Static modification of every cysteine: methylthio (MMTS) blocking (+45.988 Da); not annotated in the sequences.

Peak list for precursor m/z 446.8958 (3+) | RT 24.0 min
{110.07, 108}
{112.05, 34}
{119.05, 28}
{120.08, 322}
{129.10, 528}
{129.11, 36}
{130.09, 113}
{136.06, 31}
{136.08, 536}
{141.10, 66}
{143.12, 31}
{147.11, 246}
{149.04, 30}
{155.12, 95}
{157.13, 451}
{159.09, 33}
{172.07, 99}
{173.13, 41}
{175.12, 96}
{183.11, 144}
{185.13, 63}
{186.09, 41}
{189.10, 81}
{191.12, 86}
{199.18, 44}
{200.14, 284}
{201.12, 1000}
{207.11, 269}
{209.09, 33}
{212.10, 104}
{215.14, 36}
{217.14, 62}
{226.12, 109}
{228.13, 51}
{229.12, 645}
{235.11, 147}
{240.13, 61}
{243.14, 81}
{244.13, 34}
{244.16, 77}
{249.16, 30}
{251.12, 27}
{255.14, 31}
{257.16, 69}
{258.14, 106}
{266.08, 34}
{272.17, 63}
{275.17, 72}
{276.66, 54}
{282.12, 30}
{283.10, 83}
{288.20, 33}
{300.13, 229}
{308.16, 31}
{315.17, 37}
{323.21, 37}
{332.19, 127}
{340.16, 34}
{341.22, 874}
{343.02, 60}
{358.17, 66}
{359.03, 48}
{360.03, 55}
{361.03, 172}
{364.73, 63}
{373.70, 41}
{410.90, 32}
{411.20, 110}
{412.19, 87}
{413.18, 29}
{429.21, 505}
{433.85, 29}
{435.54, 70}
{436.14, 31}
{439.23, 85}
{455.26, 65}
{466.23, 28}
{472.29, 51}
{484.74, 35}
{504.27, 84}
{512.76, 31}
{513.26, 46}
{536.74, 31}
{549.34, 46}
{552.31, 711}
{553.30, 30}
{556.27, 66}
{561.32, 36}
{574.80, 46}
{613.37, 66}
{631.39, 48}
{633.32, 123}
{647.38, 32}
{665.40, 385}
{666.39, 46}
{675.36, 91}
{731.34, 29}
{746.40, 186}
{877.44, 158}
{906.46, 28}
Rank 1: NLSFMLENKDK
Certainty: 99%
Mods: none
Molecular formula: C58H95N15O19S
Calculated mass: 1337.6649 Da
Backbone bonds with an ion: 7 of 10
Observed mass: 1337.666 Da
Order not shown by the fragments: N1-L2, N8-D10
Ions assigned: 147.11 is y1 | 504.27 is y4 | 633.32 is y5 | 746.40 is y6 | 373.70 is y6++ | 877.44 is y7 | 439.23 is y7++ | 512.76 is y8++ | 556.27 is y9++ | 228.13 is b2 | 315.17 is b3 | 129.10 is y1-H2O | 130.09 is y1-NH3 | 244.13 is y2-H2O | 308.16 is y5-H2O++ | 200.14 is a2 | 120.08 is imm(F)

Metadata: Digestion was done with trypsin. Tandem mass spectra were obtained on Orbitrap Exploris 480 by means of HCD fragmentation.